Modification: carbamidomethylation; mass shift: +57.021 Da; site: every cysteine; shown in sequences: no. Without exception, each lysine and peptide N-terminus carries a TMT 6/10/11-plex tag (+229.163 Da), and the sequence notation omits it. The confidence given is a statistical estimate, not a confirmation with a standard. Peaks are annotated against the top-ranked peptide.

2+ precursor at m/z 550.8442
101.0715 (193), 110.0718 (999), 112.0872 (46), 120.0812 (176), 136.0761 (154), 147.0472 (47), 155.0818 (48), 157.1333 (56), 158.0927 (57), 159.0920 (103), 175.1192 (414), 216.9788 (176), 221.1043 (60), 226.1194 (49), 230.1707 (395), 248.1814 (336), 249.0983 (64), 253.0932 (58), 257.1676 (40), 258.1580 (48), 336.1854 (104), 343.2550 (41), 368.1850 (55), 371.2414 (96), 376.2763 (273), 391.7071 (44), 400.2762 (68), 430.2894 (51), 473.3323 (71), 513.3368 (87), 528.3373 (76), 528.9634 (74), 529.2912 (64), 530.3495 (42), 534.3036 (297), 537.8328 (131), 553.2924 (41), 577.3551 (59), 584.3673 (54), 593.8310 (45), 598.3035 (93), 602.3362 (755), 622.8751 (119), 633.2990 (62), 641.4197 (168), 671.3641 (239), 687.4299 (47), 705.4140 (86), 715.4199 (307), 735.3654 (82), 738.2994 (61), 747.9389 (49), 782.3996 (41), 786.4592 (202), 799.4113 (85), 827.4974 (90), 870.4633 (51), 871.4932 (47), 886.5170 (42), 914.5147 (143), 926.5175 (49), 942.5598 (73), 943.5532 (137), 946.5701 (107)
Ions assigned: 175.1192 [y1], 528.3373 [b3], 641.4197 [b4], 827.4974 [b5], 158.0927 [y1-NH3], 101.0715 [immonium Q], 112.0872 [immonium R-NH3], 159.0920 [immonium W], 230.1707 [whole tag]
ID: GQILWVR
Match confidence: highly likely
Formula: C49[13C]4H86N13[15N]O11 | Precursor error: +3.0 ppm | Matched intensity: 18% | Cleavages seen: 4 of 6 | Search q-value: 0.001 | Source protein: Plasma membrane calcium-transporting ATPase 4 (Atp2b4, Q64542) | Residues: 1089-1095 | Protein's organism: Rattus norvegicus | Order taken from the database: G1-I3
Another precursor seems to contribute: GISDLAQHYLM(ox)R [z=3] - 400.2762 [b2], 598.3035 [y4], 602.3362 [b4], 715.4199 [b5], 735.3654 [y5], 786.4592 [b6], 914.5147 [b7]

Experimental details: Origin (species): Rattus norvegicus. Conditions of this sample: material: adenohypophysis; multiplexed conditions: negative control and GnRH (gonadorelin) treated. The digest was prepared with trypsin. The spectra come from Q Exactive HF, and fragmentation was by HCD.